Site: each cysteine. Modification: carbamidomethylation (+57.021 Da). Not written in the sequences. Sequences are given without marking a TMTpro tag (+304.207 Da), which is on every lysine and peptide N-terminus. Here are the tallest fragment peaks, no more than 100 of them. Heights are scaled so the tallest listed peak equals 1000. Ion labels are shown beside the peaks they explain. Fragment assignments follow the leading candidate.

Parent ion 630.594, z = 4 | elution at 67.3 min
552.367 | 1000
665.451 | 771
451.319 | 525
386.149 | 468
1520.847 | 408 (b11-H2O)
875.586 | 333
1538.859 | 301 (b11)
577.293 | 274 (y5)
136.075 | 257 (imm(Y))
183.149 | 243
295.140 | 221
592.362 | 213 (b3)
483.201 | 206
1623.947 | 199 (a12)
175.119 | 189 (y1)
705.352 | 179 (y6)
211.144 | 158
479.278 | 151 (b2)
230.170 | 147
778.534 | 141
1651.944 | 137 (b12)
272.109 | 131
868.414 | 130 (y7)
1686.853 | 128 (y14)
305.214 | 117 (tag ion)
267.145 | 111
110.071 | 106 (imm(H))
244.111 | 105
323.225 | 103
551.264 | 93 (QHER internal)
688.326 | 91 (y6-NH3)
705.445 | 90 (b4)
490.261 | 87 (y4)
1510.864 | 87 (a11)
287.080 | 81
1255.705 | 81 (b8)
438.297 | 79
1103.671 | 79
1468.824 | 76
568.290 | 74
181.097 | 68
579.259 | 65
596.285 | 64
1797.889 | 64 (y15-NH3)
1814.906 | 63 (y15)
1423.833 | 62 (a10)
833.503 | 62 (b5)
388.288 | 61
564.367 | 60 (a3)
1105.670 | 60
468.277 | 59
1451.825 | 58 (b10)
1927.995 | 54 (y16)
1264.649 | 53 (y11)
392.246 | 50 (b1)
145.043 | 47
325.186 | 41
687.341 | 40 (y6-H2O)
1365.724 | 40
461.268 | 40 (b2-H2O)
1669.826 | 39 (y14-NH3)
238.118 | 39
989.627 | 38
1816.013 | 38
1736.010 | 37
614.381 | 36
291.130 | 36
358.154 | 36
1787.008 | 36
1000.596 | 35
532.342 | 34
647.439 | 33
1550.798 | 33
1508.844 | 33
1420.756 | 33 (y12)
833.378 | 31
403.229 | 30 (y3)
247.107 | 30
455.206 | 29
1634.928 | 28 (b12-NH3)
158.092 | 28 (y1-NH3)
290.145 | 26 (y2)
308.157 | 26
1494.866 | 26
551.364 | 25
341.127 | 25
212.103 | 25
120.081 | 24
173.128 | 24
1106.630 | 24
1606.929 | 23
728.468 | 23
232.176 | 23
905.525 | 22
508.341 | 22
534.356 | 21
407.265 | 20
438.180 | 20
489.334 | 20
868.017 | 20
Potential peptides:
- SSILQHERPVSIYQSSIDR 99%
Mods: only the fixed ones
Explained intensity: 39%
Bond coverage: 16 of 18
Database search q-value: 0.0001
Protein match: Sorbin and SH3 domain-containing protein 2 (Sorbs2, Q3UTJ2)
Taxon: Mus musculus

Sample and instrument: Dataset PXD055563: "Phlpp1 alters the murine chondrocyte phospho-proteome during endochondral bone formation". Source organism: Mus musculus. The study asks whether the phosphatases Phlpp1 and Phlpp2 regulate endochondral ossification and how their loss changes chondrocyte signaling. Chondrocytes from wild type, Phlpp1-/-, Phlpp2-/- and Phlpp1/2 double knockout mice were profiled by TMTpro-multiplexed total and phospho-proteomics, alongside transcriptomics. Sample details: material: chondrocytes; extract: total protein (unenriched); fraction: 04. The digestion used trypsin. MS used: Orbitrap Fusion Lumos.